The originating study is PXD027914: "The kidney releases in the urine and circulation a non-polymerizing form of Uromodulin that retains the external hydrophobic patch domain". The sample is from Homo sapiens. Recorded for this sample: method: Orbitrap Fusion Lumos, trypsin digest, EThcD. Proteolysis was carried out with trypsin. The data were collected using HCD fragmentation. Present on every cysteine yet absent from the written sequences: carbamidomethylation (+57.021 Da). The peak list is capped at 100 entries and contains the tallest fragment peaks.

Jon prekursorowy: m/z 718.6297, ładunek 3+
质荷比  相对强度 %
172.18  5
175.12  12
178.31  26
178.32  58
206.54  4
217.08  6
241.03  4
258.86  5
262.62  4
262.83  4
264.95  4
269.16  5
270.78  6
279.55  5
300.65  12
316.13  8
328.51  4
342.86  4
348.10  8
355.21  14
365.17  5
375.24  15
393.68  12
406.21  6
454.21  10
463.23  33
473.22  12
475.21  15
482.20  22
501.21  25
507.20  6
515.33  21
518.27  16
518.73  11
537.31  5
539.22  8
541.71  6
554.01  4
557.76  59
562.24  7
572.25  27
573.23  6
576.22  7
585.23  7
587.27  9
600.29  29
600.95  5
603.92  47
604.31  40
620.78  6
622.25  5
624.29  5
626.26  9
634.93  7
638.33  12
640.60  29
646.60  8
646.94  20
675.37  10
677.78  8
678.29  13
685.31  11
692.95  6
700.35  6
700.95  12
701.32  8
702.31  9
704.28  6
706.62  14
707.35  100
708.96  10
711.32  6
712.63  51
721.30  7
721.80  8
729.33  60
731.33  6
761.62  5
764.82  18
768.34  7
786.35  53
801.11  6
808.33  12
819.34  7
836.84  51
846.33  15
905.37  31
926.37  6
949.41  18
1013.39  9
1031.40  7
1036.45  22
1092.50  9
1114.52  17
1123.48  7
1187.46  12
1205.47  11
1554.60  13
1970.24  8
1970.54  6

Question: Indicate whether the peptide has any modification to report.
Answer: Yes, the peptide is modified: deamidation on Q16.

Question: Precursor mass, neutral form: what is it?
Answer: M = (m/z − 1.00728) × 3 = 2152.867 Da.

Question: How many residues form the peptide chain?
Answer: A total of 22 residues.

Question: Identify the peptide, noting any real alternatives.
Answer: {"SEQHGSSSGSSSSYGQ(deam)HGSGSR": 0.99}

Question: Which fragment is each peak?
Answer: y7 729.33 | y8 786.35 | y18(2+) 836.84 | precursor-H2O(3+) 712.63 | y19(3+) 603.92 | y5 463.23 | y19(2+) 905.37 | y6 600.29 | y10 1036.45 | b4 482.20 | y16(2+) 764.82 | y9 949.41 | y9(2+) 475.21 | b17(2+) 846.33 | b16 1554.60 | y14(2+) iso1 678.29 | y1 175.12 | y17(2+) 808.33 | y6(2+) 300.65 | y8(2+) 393.68 | b13-H2O 1187.46 | b13 1205.47 | y10(2+) 518.73 | a4 454.21 | b11-H2O 1013.39 | b6 626.26 | y20(3+) 646.60 | b5 539.22 | y14(2+) 677.78 | y15(2+) iso1 721.80 | y11 1123.48 | b11 1031.40 | y11(2+) 562.24 | y15(2+) 721.30 | y8-H2O 768.34 | y4 406.21 | b2 217.08 | y7-H2O 711.32 | b15-H2O(2+) 704.28 | b11-H2O(2+) 507.20 | b10-H2O 926.37 | y7(2+) 365.17